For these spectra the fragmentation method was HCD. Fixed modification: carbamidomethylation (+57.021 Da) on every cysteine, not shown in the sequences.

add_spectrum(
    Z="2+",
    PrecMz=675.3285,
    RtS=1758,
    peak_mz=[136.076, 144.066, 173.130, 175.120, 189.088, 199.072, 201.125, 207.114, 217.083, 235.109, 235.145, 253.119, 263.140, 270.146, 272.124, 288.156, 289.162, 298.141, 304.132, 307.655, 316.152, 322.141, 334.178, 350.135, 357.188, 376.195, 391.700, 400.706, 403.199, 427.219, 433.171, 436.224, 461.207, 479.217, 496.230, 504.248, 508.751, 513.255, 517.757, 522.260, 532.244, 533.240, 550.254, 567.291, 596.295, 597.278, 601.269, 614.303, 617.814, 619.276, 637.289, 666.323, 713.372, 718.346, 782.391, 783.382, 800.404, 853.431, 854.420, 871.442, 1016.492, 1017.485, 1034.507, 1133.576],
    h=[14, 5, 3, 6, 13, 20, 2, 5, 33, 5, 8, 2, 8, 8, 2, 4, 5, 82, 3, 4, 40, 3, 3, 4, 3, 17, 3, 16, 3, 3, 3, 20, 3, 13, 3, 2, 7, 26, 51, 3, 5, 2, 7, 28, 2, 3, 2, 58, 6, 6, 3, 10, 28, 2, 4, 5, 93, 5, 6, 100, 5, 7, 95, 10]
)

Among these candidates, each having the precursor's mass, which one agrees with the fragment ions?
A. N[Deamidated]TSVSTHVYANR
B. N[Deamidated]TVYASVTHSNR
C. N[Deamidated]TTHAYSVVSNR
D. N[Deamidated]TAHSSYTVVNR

B

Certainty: 0.99
Peak labels: 175.120 (y1), 289.162 (y2), 376.195 (y3), 513.255 (y4), 614.303 (y5), 713.372 (y6), 357.188 (y6++), 800.404 (y7), 400.706 (y7++), 871.442 (y8), 436.224 (y8++), 1034.507 (y9), 517.757 (y9++), 1133.576 (y10), 567.291 (y10++), 617.814 (y11++), 217.083 (b2), 316.152 (b3), 479.217 (b4), 550.254 (b5), 637.289 (b6), 496.230 (y4-NH3), 596.295 (y5-H2O), 597.278 (y5-NH3), 782.391 (y7-H2O), 783.382 (y7-NH3), 391.700 (y7-H2O++), 853.431 (y8-H2O), 854.420 (y8-NH3), 427.219 (y8-H2O++), 1016.492 (y9-H2O), 1017.485 (y9-NH3), 508.751 (y9-H2O++), 199.072 (b2-H2O), 298.141 (b3-H2O), 461.207 (b4-H2O), 532.244 (b5-H2O), 619.276 (b6-H2O), 718.346 (b7-H2O), 189.088 (a2), 288.156 (a3), 522.260 (a5), 666.323 (parent-H2O++), 173.130 (int TV-CO), 201.125 (int TV), 207.114 (int YA-CO), 235.109 (int YA), 235.145 (int VY-CO), 263.140 (int VY), 304.132 (int YAS-H2O), 322.141 (int YAS), 334.178 (int VYA), 136.076 (immonium Y)